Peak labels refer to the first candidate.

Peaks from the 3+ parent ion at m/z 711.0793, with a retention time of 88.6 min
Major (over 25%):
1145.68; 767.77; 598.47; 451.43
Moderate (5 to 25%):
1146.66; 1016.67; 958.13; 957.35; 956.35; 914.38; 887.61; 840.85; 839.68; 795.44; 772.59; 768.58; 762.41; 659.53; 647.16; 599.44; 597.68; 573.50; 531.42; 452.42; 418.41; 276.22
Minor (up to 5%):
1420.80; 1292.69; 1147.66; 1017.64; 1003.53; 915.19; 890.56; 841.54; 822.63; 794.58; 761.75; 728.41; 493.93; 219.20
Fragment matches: 451.43 = y1; 598.47 = y2; 839.68 = y4; 493.93 = y5(2+); 418.41 = b1; 531.42 = b2; 659.53 = b3; 772.59 = b4; 887.61 = b5; 1016.67 = b6; 1145.68 = b7; 573.50 = b7(2+); 1292.69 = b8; 647.16 = b8(2+); 1420.80 = b9; 767.77 = b10(2+); 822.63 = y4-17; 452.42 = y1 isotope; 599.44 = y2 isotope; 1017.64 = b6 isotope; 1146.66 = b7 isotope
Possible sequences:
* (+304.21)-LLQLDEEFQLFK(+304.21) [0.99]
Elemental formula: C86[13C]14H159N21[15N]2O27 | Intensity explained: 75%

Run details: The sample derives from Rattus rattus. Sample conditions: material: INS-1E insulinoma cells; strain: INS-1E. Cleaved with trypsin. The measurements used LTQ Orbitrap Velos as the mass spectrometer and CID for fragmentation. Low-resolution MS/MS; allow 0.5 m/z on fragment masses.